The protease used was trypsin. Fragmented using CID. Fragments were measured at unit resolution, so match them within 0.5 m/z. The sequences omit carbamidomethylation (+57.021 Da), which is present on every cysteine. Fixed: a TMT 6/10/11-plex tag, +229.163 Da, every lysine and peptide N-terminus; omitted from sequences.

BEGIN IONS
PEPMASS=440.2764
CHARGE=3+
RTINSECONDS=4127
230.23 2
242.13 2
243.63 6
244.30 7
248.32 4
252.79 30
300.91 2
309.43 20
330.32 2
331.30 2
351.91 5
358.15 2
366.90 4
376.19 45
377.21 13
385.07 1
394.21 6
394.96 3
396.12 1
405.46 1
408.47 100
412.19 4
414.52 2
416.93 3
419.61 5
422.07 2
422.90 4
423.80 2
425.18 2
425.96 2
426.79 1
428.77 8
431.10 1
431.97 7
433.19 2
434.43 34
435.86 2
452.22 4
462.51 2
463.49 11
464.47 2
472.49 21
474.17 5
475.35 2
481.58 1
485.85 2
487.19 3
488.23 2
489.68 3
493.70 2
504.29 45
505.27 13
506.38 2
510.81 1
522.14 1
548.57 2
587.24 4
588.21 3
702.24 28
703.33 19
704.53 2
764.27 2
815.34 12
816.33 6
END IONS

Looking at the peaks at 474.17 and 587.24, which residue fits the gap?
The match is leucine or isoleucine (L/I): gap 113.07, residue mass 113.08.

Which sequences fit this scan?
1. PFLDIQK, 90%
2. LMDLLQK, 5%

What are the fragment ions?
y1	376.19
y2	504.29
y2^2	252.79
y3^2	309.43
b2	474.17
b3	587.24
b4	702.24
b5	815.34
b5^2	408.47
b6^2	472.49
y2-NH3	487.19
prec-H2O^3	434.43
y1 13C	377.21
b2 13C	475.35
y2 13C	505.27
b5 13C	816.33

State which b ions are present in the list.
b2, b3, b4, b5 and b6.

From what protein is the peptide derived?
NADH dehydrogenase [ubiquinone] iron-sulfur protein 5 (Ndufs5, Q99LY9), residues 2 to 8.

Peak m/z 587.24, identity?
The peak at m/z 587.24 belongs to b3, i.e. the first 3 residues (PFL), charge 1+.